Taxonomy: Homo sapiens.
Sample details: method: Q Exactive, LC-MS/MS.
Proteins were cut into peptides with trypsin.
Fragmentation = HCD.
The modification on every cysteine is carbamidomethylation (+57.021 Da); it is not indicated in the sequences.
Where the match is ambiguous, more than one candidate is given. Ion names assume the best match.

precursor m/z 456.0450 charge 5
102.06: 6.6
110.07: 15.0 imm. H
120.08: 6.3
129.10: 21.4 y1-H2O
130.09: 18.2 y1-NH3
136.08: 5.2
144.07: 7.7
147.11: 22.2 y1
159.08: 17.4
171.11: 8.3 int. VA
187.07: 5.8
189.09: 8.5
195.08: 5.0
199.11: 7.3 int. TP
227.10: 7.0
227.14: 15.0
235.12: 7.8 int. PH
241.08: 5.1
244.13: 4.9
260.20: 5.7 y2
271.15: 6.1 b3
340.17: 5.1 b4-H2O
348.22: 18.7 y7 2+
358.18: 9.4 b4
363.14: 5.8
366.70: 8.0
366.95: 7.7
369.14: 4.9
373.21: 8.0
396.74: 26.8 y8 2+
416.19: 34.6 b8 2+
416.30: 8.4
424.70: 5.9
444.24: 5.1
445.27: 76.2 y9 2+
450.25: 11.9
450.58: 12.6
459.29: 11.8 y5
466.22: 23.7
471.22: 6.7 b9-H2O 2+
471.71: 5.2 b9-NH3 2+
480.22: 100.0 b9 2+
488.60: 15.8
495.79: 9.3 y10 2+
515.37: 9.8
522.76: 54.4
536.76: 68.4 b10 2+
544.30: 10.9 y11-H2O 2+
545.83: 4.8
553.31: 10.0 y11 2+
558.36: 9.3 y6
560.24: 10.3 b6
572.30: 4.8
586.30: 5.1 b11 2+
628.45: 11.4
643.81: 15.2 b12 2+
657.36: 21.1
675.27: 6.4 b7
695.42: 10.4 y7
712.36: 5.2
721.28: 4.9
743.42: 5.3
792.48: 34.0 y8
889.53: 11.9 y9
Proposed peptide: RGGSSDDRQIVDTPPHVAAGLK
How sure: 99%
Chemical formula: C95H158N32O33
Monoisotopic mass: 2275.1669 Da
Error: +9.5 ppm
Share of listed intensity explained: 64%
Protein match: Splicing factor 45 (RBM17, Q96I25)
Position in protein: 59-80
Protein's organism: Homo sapiens